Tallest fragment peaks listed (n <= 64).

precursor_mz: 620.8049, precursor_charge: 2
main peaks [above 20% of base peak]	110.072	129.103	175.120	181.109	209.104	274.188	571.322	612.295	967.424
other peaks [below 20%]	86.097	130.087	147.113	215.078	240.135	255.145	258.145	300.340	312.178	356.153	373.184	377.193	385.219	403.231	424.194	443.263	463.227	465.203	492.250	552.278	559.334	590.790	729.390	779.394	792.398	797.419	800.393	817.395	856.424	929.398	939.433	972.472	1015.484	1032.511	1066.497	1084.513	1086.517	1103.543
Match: HASQEEREVR
P(correct): 99%
Modified residues: none
Elemental formula: C49H81N19O19
Monoisotopic mass: 1239.5956 Da
Precursor mass error: -0.3 ppm
Matched intensity: 68%
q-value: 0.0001
Source protein: Nuclear receptor subfamily 0 group B member 1 (Nr0b1, Q61066)
Species: Mus musculus
Peak labels: 175.12 -> y1, 274.19 -> y2, 403.23 -> y3, 559.33 -> y4, 1032.51 -> y8, 1103.54 -> y9, 552.28 -> y9++, 209.10 -> b2, 424.19 -> b4, 967.42 -> b8, 1066.50 -> b9, 385.22 -> y3-H2O, 800.39 -> y6-NH3, 1015.48 -> y8-NH3, 1086.52 -> y9-NH3, 181.11 -> a2, 939.43 -> a8, 612.30 -> precursor-NH3++, 110.07 -> imm. H

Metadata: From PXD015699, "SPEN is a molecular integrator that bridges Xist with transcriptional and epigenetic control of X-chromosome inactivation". The origin of the sample is Mus musculus. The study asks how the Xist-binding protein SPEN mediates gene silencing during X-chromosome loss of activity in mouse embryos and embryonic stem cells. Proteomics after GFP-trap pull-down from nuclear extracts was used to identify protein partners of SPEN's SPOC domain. Conditions of this sample: material: nuclear extract; extract: GFP-trap immunoprecipitate. Peptides were generated by digestion with trypsin. These are HCD spectra acquired on Q Exactive HF-X.